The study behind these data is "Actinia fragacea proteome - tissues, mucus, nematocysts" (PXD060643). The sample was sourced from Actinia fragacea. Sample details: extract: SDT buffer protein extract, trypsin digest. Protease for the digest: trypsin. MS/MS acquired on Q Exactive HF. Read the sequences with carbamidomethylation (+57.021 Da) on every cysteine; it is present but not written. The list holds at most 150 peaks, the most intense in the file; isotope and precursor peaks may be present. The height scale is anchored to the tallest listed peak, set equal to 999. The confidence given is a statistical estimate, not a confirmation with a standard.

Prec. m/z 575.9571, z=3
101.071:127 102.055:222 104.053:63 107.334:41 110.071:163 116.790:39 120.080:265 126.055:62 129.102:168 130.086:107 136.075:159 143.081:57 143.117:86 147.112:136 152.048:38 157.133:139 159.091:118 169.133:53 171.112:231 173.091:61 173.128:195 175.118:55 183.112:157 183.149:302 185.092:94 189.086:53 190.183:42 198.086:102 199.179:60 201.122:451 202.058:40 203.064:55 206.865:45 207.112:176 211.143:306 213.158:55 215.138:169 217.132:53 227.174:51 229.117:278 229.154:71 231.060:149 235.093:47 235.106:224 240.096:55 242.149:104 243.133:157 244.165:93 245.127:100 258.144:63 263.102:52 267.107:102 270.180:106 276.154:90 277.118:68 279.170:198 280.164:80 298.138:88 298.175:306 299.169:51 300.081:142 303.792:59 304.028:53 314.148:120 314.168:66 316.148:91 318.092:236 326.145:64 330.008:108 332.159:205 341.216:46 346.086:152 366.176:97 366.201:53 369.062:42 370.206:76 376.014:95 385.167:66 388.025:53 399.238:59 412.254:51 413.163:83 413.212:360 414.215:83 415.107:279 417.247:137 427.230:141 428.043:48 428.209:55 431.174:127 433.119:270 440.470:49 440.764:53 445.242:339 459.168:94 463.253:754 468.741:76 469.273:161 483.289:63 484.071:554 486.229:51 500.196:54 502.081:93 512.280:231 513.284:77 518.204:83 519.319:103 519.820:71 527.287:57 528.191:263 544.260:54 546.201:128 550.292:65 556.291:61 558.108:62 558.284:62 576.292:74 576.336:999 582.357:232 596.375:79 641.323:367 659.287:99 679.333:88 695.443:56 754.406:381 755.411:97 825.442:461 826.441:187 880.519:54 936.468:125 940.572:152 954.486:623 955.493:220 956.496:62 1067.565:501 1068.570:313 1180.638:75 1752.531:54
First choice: LDDDSILEALEVHEK [0.99]
Formula: C74H120N18O29
Monoisotopic mass: 1724.8469 Da
Error: +1.5 ppm
Explained intensity: 40%
Source protein: Pericentriolar material 1 protein-like isoform X1 (LOC116292407, A0A6P8HI87)
Position in protein: 550-564
Order not fixed by the main ion series: L1-D2
Peak identities: 147.11: y1, 276.15: y2, 413.21: y3, 207.11: y3 2+, 512.28: y4, 641.32: y5, 754.41: y6, 825.44: y7, 954.49: y8, 1067.57: y9, 229.12: b2, 459.17: b4, 546.20: b5, 659.29: b6, 129.10: y1-H2O, 130.09: y1-NH3, 258.14: y2-H2O, 936.47: y8-H2O, 468.74: y8-H2O 2+, 528.19: b5-H2O, 201.12: a2, 316.15: a3, 431.17: a4, 518.20: a5, 300.08: int DDS-H2O, 314.17: int LEA, 318.09: int DDS, 346.09: int DDD, 366.18: int EVH, 433.12: int DDDS, 102.06: immonium E, 110.07: immonium H, 414.22: y3 isotope, 513.28: y4 isotope, 755.41: y6 isotope, 826.44: y7 isotope, 955.49: y8 isotope, 956.50: y8 2nd isotope, 1068.57: y9 isotope